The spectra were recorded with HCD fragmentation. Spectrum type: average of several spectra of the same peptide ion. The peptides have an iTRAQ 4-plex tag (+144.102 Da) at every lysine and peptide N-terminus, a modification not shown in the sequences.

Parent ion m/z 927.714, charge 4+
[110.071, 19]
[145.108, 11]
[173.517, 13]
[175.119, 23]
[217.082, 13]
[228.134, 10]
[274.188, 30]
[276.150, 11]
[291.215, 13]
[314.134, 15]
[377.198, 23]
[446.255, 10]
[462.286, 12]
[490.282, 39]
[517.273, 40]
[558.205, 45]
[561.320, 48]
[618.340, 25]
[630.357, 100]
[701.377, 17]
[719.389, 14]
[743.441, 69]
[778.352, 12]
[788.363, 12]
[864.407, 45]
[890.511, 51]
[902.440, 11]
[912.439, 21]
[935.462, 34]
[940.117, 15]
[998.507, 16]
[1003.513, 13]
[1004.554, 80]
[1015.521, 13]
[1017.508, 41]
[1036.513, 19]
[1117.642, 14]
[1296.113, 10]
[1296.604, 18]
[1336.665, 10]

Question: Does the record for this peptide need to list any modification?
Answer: No, there is none to report.

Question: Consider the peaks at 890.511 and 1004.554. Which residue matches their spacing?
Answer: The gap is 114.043, which matches asparagine (N), residue mass 114.043.

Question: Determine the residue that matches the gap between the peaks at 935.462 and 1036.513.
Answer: The observed gap, 101.051, agrees with the residue mass of threonine (T), 101.048.

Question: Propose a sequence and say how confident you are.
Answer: {"MTIAGTTDTPTDVTHHPIPSEEDINFILNEVR": "99%"}

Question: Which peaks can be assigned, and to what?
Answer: 175.119: y1, 274.188: y2, 517.273: y4, 630.357: y5, 743.441: y6, 890.511: y7, 1004.554: y8, 1117.642: y9, 1336.665: y23++, 276.150: b1, 377.198: b2, 490.282: b3, 561.320: b4, 618.340: b5, 719.389: b6, 935.462: b8, 1036.513: b9, 912.439: b16++, 1017.508: b18++, 1296.113: b23++, 864.407: b23+++, 940.117: b25+++, 701.377: b6-H2O, 462.286: a3, 217.082: int(TD), 228.134: int(IN), 314.134: int(DTP), 558.205: int(PSEED), 110.071: Imm-H, 145.108: intact tag, 1296.604: b23++ iso1